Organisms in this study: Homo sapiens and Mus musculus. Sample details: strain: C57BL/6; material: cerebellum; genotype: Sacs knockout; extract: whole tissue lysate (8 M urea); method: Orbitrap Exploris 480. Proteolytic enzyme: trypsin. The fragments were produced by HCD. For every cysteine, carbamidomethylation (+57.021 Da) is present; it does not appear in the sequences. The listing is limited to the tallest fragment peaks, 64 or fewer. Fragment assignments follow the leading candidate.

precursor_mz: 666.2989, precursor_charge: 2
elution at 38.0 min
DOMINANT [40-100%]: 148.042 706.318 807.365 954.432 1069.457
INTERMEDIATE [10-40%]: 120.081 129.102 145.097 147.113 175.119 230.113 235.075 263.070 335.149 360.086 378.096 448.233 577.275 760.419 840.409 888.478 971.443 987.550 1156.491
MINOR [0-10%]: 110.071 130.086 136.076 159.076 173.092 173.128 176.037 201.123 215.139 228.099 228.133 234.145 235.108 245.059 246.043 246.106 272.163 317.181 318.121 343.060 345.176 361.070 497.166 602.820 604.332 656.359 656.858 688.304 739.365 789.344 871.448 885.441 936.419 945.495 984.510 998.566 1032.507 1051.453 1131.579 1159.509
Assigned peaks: y1 +K at 147.113, y2 +S at 234.145, y7 at 739.365, y8 +T at 840.409, y9 +M at 971.443, y11 +GM at 1159.509, b2 +TA at 173.092, b3 +G at 230.113, y1-H2O at 129.102, y1-NH3 at 130.086, a2 at 145.097, imm. F at 120.081
Peptide: TAGMMTSAEAFSK 99%
Modified residues: none; Chemical formula: C55H90N14O20S2; Share of listed intensity explained: 16%; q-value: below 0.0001; Neutral mass: 1330.583 Da
Probable co-eluting peptide: TSGVVQGVASVAEK, charge 2, m/z 666.36; its peaks: b3 at 246.106, b4 at 345.176, y6 at 604.332, y8 at 760.419, y9 at 888.478, y10 at 987.550